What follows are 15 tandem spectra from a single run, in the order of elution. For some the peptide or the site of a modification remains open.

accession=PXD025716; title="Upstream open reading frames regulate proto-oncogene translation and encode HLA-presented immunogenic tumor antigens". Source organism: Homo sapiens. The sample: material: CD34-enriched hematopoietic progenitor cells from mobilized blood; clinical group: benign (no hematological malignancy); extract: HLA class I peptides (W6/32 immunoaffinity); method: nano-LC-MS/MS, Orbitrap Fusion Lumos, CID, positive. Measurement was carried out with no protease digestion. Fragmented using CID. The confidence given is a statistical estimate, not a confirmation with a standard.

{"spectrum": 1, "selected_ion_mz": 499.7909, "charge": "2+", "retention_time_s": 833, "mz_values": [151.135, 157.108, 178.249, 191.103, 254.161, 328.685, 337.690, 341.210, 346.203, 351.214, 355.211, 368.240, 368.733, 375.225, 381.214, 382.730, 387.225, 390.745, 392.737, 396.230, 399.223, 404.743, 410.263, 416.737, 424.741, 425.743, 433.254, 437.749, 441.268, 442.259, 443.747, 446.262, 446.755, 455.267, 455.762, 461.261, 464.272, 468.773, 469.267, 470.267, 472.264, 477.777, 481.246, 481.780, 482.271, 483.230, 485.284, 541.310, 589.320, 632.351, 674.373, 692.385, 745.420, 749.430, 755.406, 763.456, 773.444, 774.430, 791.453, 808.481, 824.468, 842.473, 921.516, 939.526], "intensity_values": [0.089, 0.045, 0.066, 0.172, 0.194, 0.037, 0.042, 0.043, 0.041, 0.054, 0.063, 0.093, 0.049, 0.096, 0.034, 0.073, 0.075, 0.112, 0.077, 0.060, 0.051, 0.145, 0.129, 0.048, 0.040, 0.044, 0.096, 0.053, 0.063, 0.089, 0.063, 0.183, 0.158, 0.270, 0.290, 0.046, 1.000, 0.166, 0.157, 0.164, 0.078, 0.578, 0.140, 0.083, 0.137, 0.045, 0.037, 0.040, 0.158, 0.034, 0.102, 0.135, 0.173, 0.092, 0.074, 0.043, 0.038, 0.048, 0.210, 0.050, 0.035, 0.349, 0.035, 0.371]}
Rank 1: RPRPTTVTA, 0.95
Peak labels: 191.103 y2, 589.320 y6, 745.420 y7, 842.473 y8, 254.161 b2, 410.263 b3, 355.211 b6 2+, 808.481 b7, 404.743 b7 2+, 455.267 b8 2+, 824.468 y8-H2O, 692.385 b6-NH3, 346.203 b6-H2O 2+, 791.453 b7-NH3, 396.230 b7-NH3 2+, 446.262 b8-H2O 2+, 446.755 b8-NH3 2+, 351.214 int. PRP, 399.223 int. PTTV

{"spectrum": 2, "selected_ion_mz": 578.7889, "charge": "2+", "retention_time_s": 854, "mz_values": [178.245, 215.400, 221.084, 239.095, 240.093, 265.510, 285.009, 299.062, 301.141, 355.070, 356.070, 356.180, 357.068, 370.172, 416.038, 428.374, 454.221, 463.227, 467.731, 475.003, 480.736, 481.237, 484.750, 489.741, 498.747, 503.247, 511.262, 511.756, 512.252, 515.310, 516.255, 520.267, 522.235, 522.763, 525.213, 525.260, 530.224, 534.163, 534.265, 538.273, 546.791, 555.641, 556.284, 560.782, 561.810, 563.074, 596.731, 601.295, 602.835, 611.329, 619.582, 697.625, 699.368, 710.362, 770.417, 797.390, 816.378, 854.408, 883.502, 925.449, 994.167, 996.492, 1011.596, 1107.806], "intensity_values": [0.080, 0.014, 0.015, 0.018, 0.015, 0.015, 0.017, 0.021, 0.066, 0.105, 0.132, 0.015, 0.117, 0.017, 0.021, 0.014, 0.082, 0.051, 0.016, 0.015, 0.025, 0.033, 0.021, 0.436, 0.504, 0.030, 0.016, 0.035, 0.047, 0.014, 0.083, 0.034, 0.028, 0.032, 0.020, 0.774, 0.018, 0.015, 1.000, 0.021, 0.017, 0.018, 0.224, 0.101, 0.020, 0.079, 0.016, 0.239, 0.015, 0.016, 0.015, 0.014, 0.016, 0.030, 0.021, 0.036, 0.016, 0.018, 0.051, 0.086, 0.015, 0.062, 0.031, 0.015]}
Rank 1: no reliable match

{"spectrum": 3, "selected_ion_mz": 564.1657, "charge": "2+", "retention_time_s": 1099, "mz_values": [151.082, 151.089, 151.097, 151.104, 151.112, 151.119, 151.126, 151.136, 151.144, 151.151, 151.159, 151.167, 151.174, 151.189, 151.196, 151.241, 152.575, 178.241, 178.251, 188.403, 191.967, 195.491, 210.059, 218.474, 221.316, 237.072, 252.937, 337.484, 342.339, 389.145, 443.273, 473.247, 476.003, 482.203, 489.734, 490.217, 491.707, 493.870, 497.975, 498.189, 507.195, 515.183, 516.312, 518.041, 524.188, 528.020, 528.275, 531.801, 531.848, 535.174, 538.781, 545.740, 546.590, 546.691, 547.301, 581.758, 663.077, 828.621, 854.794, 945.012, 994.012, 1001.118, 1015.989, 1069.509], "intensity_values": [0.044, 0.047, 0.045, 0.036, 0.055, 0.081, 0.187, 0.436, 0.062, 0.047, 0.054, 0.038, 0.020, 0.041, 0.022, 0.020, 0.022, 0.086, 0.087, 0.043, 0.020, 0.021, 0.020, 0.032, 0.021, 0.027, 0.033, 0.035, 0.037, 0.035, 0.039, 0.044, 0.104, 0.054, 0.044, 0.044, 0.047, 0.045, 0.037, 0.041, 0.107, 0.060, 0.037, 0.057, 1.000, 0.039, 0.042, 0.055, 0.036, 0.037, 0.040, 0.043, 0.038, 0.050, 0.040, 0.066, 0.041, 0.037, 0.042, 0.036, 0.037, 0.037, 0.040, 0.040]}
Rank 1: no reliable match

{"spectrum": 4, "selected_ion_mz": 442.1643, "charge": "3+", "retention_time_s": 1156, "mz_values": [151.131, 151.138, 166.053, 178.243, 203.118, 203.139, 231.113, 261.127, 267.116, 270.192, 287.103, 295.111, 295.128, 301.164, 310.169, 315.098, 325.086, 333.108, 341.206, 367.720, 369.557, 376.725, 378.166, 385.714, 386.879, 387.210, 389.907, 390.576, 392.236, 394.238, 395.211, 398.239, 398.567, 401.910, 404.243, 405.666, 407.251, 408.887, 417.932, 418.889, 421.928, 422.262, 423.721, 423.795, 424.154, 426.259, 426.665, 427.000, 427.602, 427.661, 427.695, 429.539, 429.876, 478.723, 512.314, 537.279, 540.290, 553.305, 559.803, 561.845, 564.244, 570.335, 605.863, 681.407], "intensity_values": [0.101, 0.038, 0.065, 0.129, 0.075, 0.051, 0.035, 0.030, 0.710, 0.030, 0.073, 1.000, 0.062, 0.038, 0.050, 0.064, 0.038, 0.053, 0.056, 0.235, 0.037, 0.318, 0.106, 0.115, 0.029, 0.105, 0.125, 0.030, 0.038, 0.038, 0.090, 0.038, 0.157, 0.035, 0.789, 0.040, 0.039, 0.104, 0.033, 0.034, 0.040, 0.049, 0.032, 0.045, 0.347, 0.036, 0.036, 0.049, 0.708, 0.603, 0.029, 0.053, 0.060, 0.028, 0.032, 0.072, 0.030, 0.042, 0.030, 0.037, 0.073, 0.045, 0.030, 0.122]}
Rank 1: no peptide assigned

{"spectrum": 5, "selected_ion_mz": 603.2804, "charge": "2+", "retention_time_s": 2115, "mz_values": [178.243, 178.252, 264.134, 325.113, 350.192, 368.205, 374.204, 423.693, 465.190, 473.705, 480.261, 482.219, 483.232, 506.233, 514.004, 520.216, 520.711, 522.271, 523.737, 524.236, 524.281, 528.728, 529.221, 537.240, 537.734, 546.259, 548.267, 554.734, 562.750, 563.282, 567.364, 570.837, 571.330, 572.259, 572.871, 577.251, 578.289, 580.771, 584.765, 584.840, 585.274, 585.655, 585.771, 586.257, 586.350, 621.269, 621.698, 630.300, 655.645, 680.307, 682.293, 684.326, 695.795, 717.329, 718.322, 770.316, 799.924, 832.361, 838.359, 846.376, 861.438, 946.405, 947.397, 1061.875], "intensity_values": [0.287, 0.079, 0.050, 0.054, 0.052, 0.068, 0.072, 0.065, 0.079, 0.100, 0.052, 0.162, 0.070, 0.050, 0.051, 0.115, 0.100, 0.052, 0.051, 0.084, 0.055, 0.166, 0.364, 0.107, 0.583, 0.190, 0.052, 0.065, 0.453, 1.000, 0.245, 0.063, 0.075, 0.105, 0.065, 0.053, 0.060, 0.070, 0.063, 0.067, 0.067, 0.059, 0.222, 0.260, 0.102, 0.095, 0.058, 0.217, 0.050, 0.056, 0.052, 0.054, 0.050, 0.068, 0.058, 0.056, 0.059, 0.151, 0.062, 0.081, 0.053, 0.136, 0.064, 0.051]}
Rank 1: not identified

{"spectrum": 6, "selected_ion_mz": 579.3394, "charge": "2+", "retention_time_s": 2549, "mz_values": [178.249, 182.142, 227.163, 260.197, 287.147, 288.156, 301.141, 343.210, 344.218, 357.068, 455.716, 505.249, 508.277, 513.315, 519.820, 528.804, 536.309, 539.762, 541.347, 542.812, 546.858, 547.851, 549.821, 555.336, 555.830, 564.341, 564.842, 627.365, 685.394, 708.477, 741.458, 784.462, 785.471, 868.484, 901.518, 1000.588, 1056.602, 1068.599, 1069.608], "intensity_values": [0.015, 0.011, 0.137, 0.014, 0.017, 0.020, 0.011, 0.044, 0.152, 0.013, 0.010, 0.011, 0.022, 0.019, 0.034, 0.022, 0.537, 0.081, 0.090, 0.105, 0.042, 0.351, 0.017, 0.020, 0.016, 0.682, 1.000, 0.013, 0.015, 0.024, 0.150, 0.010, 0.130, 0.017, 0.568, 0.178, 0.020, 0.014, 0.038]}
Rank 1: unidentified

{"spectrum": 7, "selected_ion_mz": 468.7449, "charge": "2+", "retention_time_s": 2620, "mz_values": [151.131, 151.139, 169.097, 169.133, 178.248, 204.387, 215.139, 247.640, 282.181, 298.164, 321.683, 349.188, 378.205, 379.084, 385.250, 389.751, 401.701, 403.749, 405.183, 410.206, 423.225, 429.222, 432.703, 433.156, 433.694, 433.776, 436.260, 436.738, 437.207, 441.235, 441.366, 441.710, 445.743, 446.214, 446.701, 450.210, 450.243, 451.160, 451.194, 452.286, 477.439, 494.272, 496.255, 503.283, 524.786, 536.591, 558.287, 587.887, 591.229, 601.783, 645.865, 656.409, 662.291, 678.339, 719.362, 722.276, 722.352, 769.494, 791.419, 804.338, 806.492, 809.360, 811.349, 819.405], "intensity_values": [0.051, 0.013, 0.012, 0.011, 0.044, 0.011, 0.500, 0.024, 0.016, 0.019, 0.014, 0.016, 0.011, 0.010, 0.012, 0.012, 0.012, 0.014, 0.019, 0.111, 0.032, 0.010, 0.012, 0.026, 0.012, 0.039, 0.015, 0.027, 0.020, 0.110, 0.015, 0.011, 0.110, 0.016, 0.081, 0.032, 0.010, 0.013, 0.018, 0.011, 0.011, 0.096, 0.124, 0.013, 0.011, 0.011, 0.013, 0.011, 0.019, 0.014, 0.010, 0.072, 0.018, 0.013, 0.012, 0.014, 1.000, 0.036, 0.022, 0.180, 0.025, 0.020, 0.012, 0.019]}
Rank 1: unidentified

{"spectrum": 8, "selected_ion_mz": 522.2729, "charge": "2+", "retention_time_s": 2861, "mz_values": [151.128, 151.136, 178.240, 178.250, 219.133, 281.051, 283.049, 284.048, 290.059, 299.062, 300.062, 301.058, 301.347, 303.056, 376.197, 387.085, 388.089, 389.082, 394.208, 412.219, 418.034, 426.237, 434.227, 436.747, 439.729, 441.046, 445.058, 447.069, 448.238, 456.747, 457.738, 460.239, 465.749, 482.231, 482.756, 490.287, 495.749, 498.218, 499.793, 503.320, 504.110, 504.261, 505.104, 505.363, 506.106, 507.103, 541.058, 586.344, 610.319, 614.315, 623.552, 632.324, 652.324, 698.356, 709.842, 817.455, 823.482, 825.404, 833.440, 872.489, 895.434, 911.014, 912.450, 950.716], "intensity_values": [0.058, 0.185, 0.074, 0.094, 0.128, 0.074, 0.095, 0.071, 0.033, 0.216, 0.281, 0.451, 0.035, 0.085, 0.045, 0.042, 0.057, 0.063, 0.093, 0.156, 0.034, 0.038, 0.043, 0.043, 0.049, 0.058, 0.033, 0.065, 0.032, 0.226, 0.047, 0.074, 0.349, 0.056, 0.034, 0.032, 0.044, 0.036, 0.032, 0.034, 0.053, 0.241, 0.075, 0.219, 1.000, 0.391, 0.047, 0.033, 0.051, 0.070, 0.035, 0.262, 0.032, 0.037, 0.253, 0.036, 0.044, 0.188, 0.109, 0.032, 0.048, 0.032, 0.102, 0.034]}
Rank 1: NPSLPTSQSL, 0.75; or other, 0.25
Peak labels: 219.133 y2, 434.227 y4, 632.324 y6, 412.219 b4, 610.319 b6, 825.404 b8, 912.450 b9, 614.315 y6-H2O, 394.208 b4-H2O

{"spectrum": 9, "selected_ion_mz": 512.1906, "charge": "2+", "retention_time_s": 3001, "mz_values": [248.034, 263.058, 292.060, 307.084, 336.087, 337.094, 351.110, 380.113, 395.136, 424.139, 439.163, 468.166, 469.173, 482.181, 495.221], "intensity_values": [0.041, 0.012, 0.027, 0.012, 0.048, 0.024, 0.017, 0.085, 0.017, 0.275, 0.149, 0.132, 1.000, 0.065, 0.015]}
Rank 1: no peptide assigned

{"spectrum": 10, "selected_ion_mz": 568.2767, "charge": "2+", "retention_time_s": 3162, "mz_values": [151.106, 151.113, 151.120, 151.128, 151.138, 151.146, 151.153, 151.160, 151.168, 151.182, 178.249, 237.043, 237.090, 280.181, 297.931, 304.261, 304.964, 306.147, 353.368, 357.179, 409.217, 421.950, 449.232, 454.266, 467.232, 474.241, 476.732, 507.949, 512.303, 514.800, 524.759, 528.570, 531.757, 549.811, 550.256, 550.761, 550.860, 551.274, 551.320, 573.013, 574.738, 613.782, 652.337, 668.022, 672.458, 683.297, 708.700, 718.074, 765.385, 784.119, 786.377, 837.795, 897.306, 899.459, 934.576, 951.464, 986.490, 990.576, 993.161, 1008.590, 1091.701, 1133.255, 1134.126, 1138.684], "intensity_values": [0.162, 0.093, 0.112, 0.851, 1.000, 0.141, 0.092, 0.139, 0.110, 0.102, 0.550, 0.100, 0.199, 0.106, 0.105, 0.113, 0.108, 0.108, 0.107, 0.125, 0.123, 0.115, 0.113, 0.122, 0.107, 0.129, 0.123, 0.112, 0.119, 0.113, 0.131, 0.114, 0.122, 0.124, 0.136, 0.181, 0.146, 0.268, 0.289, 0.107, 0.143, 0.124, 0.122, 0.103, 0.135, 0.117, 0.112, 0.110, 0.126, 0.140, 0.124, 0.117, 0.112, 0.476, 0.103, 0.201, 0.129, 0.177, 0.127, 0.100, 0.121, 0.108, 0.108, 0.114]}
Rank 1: SPWDKATLSM, 0.90
Peak labels: 237.090 y2, 765.385 y7, 951.464 y8, 524.759 y9 2+, 786.377 b7, 899.459 b8, 986.490 b9, 467.232 y8-H2O 2+

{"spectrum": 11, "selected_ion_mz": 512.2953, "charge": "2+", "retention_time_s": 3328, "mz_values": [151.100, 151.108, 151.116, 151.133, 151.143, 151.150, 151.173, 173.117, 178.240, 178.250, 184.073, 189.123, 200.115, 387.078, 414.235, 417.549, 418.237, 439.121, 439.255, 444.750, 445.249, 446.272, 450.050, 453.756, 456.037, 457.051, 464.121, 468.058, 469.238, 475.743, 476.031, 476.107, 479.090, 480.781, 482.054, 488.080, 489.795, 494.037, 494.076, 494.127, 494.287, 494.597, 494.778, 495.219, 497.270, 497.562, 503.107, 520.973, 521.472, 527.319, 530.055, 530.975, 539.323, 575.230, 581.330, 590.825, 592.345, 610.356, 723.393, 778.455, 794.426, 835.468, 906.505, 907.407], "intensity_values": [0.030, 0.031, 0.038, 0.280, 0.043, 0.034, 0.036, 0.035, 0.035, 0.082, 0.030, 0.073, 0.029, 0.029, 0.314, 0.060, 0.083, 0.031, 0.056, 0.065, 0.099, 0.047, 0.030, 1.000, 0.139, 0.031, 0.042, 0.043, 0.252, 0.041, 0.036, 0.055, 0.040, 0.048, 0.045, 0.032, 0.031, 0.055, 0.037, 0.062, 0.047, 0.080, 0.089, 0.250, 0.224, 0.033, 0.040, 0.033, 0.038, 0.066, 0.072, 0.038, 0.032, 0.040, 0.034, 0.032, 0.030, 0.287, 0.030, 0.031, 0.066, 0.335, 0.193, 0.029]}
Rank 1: QPLGTLPQAV, 0.85; or other, 0.15
Peak labels: 189.123 y2, 414.235 y4, 527.319 y5, 497.270 b5, 610.356 b6, 835.468 b8, 906.505 b9, 592.345 b6-H2O

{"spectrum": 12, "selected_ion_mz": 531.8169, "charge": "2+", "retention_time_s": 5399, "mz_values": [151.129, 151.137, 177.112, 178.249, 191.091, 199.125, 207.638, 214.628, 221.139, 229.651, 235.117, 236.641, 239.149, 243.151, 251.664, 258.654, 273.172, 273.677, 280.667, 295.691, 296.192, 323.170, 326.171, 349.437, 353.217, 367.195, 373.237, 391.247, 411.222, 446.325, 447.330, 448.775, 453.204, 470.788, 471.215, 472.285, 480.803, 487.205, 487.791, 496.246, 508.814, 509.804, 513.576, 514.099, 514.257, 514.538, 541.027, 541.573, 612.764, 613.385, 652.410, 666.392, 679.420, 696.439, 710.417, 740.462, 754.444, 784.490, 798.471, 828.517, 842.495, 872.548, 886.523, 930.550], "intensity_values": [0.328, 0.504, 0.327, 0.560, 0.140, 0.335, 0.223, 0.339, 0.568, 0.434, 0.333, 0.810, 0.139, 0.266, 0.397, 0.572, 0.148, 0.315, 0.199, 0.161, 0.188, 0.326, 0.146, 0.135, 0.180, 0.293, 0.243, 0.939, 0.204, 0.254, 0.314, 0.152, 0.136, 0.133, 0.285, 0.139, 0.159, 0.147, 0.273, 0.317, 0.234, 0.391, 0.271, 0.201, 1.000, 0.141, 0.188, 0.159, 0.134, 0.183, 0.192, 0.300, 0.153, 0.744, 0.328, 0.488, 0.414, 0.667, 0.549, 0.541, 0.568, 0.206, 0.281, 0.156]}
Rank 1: none found

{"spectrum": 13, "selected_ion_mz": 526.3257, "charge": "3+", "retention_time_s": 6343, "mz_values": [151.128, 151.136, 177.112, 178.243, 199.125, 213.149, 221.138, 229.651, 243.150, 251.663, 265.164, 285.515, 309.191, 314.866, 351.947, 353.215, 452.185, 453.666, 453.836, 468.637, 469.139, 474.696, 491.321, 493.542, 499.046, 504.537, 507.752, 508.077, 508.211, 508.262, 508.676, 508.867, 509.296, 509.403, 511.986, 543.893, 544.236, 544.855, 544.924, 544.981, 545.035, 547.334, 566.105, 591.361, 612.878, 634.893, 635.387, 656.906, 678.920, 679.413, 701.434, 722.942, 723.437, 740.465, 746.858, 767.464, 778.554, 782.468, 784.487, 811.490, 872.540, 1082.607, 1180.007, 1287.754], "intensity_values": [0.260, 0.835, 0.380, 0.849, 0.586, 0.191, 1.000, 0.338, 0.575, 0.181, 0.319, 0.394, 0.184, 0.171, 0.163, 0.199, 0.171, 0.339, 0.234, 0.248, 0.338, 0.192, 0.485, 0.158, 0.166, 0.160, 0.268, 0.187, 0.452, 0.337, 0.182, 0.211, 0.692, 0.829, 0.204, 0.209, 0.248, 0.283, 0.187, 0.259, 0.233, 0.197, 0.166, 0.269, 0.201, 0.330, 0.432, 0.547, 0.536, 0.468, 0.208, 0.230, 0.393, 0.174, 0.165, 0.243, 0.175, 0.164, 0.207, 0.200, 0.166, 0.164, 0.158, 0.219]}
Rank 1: none found

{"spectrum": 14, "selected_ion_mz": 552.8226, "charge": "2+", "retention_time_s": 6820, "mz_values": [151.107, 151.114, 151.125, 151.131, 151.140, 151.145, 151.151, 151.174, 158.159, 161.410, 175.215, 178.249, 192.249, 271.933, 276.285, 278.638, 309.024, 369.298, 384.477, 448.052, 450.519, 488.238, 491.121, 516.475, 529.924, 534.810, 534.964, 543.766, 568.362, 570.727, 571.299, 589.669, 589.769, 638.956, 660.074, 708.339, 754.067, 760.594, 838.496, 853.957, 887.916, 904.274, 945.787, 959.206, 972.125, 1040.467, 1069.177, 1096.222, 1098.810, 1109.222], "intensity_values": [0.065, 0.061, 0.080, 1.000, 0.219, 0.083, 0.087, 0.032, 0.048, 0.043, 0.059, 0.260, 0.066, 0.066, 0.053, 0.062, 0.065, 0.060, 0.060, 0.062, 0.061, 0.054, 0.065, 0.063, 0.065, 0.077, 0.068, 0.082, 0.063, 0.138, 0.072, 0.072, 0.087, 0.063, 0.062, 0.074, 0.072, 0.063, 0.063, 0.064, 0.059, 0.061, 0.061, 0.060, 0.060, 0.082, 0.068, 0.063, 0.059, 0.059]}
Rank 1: no peptide assigned

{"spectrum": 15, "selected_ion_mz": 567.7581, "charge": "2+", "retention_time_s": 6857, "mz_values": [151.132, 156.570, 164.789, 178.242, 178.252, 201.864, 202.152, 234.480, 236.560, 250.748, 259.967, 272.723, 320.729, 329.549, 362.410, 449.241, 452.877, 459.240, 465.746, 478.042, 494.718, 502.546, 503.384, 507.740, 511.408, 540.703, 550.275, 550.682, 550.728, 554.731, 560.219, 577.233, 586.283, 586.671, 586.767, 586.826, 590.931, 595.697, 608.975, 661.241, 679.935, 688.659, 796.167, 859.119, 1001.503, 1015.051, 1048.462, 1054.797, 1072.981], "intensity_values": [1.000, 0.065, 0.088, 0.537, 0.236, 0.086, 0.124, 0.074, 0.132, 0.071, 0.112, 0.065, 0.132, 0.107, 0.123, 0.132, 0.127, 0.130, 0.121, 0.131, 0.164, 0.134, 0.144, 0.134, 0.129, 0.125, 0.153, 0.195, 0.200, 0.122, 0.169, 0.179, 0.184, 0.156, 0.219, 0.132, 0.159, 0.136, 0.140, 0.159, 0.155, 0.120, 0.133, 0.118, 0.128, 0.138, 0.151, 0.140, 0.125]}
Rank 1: no reliable match